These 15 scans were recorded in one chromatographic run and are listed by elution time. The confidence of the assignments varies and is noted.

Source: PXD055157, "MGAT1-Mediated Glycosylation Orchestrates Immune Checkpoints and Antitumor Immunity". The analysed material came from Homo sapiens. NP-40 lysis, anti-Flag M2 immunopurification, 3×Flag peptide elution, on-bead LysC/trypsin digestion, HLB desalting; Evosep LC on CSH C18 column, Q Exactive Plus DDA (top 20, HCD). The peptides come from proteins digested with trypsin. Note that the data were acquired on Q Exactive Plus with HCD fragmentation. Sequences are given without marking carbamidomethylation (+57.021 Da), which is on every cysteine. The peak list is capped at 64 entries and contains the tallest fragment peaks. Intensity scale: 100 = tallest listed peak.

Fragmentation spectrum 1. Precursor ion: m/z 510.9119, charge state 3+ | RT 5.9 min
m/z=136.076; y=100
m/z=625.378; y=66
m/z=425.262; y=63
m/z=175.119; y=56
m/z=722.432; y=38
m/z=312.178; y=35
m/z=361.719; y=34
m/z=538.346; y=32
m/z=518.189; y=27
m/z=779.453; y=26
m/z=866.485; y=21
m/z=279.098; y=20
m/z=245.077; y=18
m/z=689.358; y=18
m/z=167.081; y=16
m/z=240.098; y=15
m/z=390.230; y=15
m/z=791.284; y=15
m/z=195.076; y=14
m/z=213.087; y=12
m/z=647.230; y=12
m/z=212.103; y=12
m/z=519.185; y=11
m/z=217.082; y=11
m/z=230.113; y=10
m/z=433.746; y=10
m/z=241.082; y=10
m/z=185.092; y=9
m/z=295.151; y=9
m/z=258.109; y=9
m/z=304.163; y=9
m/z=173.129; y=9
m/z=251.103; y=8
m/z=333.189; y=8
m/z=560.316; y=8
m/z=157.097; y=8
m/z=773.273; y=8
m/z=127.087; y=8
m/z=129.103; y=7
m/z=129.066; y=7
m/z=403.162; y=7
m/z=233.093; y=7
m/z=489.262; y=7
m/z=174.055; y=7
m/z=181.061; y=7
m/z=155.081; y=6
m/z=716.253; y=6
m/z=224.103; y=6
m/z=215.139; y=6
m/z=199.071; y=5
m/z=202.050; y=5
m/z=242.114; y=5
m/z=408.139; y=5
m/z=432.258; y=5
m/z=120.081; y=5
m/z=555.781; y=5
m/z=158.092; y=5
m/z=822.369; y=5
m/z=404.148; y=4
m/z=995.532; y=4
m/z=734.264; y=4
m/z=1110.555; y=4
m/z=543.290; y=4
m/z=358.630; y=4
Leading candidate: (+42.01)-MSEMSIDRNIHR (fairly high, 90%)
Annotated peaks:
175.119 → y1
312.178 → y2
425.262 → y3
174.055 → b1
158.092 → y1-NH3
295.151 → y2-NH3
233.093 → a2

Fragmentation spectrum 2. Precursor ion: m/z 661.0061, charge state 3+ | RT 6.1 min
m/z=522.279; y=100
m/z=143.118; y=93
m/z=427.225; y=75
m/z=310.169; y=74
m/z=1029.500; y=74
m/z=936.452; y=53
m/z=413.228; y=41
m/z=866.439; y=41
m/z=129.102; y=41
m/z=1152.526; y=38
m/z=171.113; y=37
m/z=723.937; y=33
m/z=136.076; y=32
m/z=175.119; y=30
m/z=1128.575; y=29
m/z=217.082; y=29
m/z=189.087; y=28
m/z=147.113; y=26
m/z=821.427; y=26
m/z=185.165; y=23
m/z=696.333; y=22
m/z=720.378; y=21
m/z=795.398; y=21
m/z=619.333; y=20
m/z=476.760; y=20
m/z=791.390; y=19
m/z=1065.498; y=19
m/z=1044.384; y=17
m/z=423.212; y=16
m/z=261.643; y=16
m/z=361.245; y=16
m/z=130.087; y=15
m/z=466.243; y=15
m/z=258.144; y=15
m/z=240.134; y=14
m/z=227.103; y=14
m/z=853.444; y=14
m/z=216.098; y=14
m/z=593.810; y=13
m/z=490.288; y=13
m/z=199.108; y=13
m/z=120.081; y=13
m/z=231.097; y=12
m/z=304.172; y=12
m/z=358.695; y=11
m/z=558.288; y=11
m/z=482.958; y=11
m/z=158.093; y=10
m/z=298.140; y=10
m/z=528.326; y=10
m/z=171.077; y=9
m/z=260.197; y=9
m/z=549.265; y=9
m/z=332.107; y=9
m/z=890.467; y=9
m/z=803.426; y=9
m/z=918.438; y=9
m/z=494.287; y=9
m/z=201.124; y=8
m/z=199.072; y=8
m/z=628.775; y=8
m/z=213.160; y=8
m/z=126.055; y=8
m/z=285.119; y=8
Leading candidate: RHEVPPHVYAVTEGAYR (high, 99%)
Annotated peaks:
175.119 → y1
466.243 → y4
696.333 → y6
795.398 → y7
866.439 → y8
1029.500 → y9
1128.575 → y10
423.212 → b3
522.279 → b4
261.643 → b4++
619.333 → b5
310.169 → b5++
358.695 → b6++
853.444 → b7
427.225 → b7++
476.760 → b8++
558.288 → b9++
593.810 → b10++
158.093 → y1-NH3
494.287 → a4
201.124 → int. VT
231.097 → int. TE
136.076 → immonium Y
Likely interfering peptide: GLSEDTTEETLK (2+), giving y1 147.113, b2 171.113, b3 258.144, y2 260.197, y3 361.245, y4 490.288, y6 720.378, y7 821.427, y8 936.452, y9 1065.498, y10 1152.526

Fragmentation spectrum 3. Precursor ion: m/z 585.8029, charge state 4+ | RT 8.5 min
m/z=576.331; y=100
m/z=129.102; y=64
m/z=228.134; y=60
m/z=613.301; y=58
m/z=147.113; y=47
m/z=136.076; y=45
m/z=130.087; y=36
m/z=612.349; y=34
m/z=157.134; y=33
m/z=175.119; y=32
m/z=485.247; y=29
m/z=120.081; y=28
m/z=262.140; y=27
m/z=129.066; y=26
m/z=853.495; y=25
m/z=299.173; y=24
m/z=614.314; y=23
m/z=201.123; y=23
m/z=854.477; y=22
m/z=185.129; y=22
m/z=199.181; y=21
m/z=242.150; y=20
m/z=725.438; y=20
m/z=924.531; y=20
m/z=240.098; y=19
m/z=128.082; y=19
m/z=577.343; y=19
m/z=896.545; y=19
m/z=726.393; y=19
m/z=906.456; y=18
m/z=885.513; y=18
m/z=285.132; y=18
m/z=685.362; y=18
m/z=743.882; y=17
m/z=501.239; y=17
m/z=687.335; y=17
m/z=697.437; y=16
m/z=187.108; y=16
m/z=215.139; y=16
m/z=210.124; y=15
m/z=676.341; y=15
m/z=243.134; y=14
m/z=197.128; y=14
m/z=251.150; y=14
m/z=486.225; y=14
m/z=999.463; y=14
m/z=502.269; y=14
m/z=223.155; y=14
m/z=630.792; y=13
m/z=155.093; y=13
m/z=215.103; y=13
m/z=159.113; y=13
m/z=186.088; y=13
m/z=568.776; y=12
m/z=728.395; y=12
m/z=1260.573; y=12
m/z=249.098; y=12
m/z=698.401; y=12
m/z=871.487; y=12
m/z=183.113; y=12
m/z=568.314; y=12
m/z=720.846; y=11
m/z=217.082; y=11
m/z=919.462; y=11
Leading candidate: ARQEQLQLINNQLREEDDK (fairly high, 90%)
Annotated peaks:
147.113 → y1
262.140 → y2
1260.573 → y10
630.792 → y10++
687.335 → y11++
743.882 → y12++
485.247 → b4
613.301 → b5
726.393 → b6
129.102 → y1-H2O
130.087 → y1-NH3
919.462 → y15-H2O++

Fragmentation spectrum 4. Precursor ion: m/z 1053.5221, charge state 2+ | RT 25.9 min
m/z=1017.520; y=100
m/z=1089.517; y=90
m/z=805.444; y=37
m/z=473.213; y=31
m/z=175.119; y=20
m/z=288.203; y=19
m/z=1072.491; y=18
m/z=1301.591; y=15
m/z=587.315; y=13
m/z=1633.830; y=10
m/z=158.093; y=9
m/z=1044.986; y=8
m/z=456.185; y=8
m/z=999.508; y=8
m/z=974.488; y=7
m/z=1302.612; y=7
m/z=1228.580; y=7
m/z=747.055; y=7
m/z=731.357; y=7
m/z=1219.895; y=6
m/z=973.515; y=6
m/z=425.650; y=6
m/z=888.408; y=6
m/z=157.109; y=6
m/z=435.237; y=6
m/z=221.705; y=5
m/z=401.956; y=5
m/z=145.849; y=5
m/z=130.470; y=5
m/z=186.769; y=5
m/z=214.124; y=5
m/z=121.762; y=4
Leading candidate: RGSGDTSSLIDPDTSLSELR (fairly high, 90%)
Annotated peaks:
175.119 → y1
288.203 → y2
805.444 → y7
1017.520 → y9
1633.830 → y15
473.213 → b5
974.488 → b10
1089.517 → b11
1301.591 → b13
157.109 → y1-H2O
158.093 → y1-NH3
999.508 → y9-H2O
456.185 → b5-NH3
1072.491 → b11-NH3

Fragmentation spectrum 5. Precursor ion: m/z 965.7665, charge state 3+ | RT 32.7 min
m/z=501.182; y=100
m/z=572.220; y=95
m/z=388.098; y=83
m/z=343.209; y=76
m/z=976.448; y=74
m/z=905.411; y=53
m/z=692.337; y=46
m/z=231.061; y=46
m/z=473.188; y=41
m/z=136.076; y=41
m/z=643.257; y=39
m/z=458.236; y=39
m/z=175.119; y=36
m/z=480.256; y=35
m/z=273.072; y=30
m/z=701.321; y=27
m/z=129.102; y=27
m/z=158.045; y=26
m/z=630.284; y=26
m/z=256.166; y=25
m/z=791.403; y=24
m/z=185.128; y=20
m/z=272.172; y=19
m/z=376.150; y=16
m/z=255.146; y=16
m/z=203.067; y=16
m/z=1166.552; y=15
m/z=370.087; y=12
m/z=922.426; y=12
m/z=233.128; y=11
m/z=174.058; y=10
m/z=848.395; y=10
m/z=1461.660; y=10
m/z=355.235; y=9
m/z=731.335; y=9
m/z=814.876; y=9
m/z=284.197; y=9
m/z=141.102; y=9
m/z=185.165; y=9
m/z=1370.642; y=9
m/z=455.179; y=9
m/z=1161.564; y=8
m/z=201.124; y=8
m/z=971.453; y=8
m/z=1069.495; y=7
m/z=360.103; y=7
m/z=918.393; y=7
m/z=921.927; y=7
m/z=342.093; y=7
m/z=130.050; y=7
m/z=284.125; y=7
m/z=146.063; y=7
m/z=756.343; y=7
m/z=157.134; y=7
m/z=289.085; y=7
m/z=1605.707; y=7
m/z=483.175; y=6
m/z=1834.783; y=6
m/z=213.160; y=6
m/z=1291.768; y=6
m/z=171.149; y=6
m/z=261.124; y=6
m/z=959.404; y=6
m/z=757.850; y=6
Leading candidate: (+42.01)-TDNELSALVVDNGSGMCKAGFGGDDAPR (low, 60%)
Annotated peaks:
175.119 → y1
272.172 → y2
343.209 → y3
458.236 → y4
630.284 → y6
1370.642 → b13
255.146 → y2-NH3

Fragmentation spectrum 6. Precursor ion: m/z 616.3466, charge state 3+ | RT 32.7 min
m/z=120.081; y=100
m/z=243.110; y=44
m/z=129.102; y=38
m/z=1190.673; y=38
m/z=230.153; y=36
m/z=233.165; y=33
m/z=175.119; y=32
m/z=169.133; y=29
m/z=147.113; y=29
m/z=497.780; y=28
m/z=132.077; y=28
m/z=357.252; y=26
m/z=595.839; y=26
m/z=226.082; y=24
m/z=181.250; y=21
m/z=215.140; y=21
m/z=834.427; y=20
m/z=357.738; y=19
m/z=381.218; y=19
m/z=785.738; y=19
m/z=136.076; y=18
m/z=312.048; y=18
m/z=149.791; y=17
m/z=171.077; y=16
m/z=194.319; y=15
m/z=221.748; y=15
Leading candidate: NQLSTLPVHLCNLPLK (fairly high, 90%)
Annotated peaks:
147.113 → y1
357.252 → y3
497.780 → y8++
1190.673 → y10
595.839 → y10++
243.110 → b2
129.102 → y1-H2O
226.082 → b2-NH3

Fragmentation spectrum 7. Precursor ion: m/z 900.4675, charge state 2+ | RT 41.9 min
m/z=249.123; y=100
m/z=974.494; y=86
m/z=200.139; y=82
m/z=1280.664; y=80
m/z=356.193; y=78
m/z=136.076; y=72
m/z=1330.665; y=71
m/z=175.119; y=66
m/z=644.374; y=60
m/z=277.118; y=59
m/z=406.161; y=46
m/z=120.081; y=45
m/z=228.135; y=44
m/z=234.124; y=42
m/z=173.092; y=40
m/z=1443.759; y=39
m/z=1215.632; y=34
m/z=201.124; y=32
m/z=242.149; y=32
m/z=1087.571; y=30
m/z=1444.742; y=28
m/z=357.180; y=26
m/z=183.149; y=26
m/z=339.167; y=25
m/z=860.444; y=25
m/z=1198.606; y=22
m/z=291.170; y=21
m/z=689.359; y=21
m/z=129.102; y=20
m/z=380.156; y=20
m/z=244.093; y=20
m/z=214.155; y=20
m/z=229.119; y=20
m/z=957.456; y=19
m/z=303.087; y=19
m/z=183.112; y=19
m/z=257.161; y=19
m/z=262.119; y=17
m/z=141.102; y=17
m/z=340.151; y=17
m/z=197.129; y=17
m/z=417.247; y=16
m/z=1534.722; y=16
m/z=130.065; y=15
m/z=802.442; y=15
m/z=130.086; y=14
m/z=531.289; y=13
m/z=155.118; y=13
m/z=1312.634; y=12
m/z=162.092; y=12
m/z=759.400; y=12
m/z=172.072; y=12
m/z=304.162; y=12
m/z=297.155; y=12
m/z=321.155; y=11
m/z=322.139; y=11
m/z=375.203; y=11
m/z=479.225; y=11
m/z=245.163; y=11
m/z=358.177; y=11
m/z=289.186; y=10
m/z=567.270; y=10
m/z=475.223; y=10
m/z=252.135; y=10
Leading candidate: QEVDLQQLIRDSAER (fairly high, 90%)
Annotated peaks:
175.119 → y1
304.162 → y2
375.203 → y3
1087.571 → y9
1215.632 → y10
1443.759 → y12
357.180 → b3
358.177 → y3-NH3
1198.606 → y10-NH3
339.167 → b3-H2O
340.151 → b3-NH3
567.270 → b5-H2O

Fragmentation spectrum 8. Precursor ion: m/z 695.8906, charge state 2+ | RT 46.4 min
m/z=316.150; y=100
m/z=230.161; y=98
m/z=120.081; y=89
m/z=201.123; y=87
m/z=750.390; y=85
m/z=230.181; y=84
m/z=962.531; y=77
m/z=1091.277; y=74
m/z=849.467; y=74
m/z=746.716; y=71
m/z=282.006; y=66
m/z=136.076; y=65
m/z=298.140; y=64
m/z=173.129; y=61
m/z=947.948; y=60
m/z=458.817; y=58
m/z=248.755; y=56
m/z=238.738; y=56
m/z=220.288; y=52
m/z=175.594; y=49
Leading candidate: VTDIIVSFQAAAR (fairly high, 90%)
Annotated peaks:
750.390 → y7
849.467 → y8
962.531 → y9
201.123 → b2
316.150 → b3
298.140 → b3-H2O
173.129 → a2
120.081 → immonium F

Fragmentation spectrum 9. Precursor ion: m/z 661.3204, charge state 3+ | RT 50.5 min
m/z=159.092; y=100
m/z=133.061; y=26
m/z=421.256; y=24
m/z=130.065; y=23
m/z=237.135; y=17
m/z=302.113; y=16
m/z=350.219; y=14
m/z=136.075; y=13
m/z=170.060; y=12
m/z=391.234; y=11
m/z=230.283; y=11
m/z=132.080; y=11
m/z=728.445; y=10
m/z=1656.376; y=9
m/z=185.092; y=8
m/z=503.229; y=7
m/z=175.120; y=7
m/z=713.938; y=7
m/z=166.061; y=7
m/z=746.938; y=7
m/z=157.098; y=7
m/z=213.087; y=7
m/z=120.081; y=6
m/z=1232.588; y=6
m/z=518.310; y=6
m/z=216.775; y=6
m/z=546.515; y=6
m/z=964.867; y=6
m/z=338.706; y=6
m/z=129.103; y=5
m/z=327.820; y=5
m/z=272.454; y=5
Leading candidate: VHLAPPLTWEGYDPSWN (fairly high, 90%)
Annotated peaks:
133.061 → y1
503.229 → y4
237.135 → b2
350.219 → b3
421.256 → b4
518.310 → b5
728.445 → b7
302.113 → y2-NH3
157.098 → int. PS-CO
185.092 → int. PS
213.087 → int. DP
136.075 → immonium Y
159.092 → immonium W

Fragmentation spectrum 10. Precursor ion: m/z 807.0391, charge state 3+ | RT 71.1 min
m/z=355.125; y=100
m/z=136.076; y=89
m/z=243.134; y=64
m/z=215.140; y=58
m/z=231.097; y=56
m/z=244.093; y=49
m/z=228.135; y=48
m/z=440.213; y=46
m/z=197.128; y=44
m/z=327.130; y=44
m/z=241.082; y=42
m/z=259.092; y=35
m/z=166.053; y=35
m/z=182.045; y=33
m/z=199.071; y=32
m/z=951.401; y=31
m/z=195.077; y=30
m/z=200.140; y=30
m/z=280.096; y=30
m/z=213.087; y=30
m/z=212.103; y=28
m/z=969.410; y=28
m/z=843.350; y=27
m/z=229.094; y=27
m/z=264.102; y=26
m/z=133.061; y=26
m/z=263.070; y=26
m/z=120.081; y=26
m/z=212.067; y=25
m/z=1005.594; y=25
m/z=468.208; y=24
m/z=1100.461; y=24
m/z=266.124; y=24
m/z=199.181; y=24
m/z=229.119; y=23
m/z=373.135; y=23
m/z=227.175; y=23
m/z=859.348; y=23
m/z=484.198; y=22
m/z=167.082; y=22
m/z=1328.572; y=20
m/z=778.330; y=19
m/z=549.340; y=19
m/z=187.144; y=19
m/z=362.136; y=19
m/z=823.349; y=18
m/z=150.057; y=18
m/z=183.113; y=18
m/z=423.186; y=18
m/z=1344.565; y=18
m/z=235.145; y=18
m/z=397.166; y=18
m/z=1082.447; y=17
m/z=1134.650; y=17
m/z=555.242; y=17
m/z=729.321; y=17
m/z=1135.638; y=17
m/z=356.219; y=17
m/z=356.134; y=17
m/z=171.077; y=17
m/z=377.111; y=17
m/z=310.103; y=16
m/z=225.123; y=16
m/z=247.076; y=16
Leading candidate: EENLSMHQMLDQTLLELNNM(+15.99) (fairly high, 90%)
Annotated peaks:
166.053 → y1
280.096 → y2
259.092 → b2
373.135 → b3
969.410 → b8
1328.572 → b11
263.070 → y2-NH3
377.111 → y3-NH3
241.082 → b2-H2O
355.125 → b3-H2O
468.208 → b4-H2O
555.242 → b5-H2O
951.401 → b8-H2O
1082.447 → b9-H2O
231.097 → a2
356.219 → int. LLE
397.166 → int. MHQ
484.198 → int. SMHQ

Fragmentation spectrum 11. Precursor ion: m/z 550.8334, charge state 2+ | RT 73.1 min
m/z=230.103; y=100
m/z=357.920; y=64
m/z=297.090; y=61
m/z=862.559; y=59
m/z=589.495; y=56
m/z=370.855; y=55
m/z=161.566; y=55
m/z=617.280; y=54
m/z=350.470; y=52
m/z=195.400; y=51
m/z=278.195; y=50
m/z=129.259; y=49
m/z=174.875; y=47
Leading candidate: THFSVRLLK (low, 60%)
Annotated peaks:
862.559 → y7

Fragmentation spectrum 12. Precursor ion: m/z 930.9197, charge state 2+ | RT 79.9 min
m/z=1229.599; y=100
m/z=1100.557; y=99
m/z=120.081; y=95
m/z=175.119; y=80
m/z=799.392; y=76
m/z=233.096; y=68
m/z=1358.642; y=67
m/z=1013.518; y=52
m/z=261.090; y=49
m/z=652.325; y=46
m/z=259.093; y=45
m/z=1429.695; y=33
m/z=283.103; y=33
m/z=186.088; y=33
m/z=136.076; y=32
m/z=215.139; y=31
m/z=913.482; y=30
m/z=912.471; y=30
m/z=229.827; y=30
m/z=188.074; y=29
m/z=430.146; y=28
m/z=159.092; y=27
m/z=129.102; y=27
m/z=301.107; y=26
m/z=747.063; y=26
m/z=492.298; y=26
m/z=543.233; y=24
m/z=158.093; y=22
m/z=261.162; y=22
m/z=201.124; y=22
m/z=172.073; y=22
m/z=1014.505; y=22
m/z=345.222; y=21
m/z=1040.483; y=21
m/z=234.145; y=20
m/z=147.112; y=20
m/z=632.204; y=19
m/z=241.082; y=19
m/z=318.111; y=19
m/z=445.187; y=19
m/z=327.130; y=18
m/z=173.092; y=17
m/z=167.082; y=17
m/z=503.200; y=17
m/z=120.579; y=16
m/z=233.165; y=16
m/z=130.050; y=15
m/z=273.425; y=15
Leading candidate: MEGNAEESTLFCFAVR (high, 99%)
Annotated peaks:
175.119 → y1
345.222 → y3
492.298 → y4
652.325 → y5
799.392 → y6
912.471 → y7
1013.518 → y8
1100.557 → y9
1229.599 → y10
1358.642 → y11
1429.695 → y12
261.090 → b2
318.111 → b3
158.093 → y1-NH3
233.096 → a2
172.073 → int. GN
186.088 → int. NA
215.139 → int. TL
233.165 → int. LF-CO
241.082 → int. EE-H2O
259.093 → int. EE
261.162 → int. LF
120.081 → immonium F
913.482 → y7 iso1

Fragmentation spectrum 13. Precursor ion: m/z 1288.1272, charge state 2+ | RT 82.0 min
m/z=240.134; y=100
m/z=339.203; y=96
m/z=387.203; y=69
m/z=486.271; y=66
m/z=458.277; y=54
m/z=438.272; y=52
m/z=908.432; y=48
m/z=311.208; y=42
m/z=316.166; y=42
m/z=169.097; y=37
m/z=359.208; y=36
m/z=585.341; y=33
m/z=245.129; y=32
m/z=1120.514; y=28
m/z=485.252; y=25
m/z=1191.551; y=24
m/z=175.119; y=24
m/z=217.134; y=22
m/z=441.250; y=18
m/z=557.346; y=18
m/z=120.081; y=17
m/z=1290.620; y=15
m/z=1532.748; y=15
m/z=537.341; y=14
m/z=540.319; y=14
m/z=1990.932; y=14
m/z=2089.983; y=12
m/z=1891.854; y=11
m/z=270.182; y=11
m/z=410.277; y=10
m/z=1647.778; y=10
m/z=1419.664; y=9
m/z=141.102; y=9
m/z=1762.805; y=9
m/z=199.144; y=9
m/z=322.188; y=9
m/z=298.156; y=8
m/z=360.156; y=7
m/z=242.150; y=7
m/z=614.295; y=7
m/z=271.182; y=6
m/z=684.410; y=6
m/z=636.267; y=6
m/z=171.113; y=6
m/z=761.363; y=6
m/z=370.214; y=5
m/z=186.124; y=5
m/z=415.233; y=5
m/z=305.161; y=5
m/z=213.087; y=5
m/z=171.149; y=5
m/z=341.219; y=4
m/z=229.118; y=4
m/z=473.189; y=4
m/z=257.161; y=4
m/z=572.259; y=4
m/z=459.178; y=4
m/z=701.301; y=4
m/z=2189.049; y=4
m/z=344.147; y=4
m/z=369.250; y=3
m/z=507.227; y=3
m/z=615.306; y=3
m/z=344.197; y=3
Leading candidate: FPAAVVVEDDLEVAPDFFEYFR (high, 99%)
Annotated peaks:
175.119 → y1
322.188 → y2
485.252 → y3
614.295 → y4
761.363 → y5
908.432 → y6
1120.514 → y8
1191.551 → y9
1290.620 → y10
1419.664 → y11
1532.748 → y12
1647.778 → y13
1762.805 → y14
1891.854 → y15
2089.983 → y17
2189.049 → y18
245.129 → b2
316.166 → b3
387.203 → b4
486.271 → b5
585.341 → b6
684.410 → b7
305.161 → y2-NH3
298.156 → b3-H2O
217.134 → a2
359.208 → a4
458.277 → a5
557.346 → a6
141.102 → int. PA-CO
169.097 → int. PA
171.113 → int. AV
171.149 → int. VV-CO
199.144 → int. VV
213.087 → int. PD
229.118 → int. VE
240.134 → int. PAA
242.150 → int. AAV
270.182 → int. AVV
339.203 → int. PAAV
341.219 → int. AAVV
344.147 → int. VED
360.156 → int. PDF
369.250 → int. AVVV
438.272 → int. PAAVV
473.189 → int. EDDL
507.227 → int. PDFF
537.341 → int. PAAVVV
636.267 → int. PDFFE
120.081 → immonium F

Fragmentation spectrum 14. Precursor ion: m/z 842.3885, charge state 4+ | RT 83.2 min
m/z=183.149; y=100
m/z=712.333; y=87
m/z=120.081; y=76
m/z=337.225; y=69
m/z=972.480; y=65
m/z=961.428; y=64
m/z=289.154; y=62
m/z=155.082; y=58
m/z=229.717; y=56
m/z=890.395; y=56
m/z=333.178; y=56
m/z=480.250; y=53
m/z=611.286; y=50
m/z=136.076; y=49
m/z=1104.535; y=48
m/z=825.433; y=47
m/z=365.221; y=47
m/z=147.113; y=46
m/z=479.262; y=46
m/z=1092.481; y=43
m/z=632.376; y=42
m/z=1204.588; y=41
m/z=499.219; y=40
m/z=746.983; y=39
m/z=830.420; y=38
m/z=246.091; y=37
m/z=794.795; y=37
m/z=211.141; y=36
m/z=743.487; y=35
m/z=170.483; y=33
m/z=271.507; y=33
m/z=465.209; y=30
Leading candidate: NPTDAYLDAMMNEAPGPINFTMFLTMFGEK (fairly high, 90%)
Annotated peaks:
147.113 → y1
333.178 → y3
480.250 → y4
611.286 → y5
712.333 → y6
825.433 → y7
972.480 → y8
1204.588 → y10
499.219 → b5
890.395 → b8
961.428 → b9
1092.481 → b10
155.082 → int. PG
246.091 → int. MN
365.221 → int. PGPI
479.262 → int. PGPIN
120.081 → immonium F
136.076 → immonium Y

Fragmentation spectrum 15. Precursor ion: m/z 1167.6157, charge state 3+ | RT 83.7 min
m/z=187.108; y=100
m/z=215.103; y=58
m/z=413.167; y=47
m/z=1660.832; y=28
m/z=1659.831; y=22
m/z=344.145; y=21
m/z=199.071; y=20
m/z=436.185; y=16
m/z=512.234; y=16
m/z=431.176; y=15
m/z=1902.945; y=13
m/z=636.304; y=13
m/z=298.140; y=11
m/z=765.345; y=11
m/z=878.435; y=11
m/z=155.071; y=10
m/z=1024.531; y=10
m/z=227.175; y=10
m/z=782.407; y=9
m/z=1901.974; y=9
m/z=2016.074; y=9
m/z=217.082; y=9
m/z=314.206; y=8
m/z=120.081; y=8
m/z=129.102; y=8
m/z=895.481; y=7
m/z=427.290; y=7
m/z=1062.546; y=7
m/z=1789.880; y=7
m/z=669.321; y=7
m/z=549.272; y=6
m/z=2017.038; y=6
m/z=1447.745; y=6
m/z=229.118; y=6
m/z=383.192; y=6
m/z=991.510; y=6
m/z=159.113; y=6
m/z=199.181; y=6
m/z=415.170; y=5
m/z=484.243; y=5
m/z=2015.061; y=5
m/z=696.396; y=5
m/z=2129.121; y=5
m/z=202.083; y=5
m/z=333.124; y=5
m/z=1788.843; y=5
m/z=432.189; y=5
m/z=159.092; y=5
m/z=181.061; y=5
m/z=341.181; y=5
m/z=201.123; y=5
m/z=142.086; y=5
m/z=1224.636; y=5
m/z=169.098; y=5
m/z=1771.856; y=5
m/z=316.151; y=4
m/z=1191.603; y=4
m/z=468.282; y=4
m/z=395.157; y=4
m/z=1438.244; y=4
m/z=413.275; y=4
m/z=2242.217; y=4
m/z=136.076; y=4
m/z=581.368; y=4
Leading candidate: DVESVMNSVVSLLLILEPDKQEALIESLCEK (high, 99%)
Annotated peaks:
436.185 → y3
549.272 → y4
636.304 → y5
765.345 → y6
878.435 → y7
991.510 → y8
1062.546 → y9
1191.603 → y10
1447.745 → y12
1659.831 → y14
1788.843 → y15
1901.974 → y16
2015.061 → y17
215.103 → b2
344.145 → b3
431.176 → b4
129.102 → y1-H2O
1771.856 → y15-NH3
413.167 → b4-H2O
512.234 → b5-H2O
187.108 → a2
316.151 → a3
199.071 → int. ES-H2O
199.181 → int. LL-CO
201.123 → int. SL
202.083 → int. NS
217.082 → int. ES
227.175 → int. LL
229.118 → int. VE
314.206 → int. SLL
333.124 → int. MNS
341.181 → int. PDK
413.275 → int. VSLL
427.290 → int. SLLL
432.189 → int. SVMN
669.321 → int. PDKQEA
1660.832 → y14 iso1
2016.074 → y17 iso1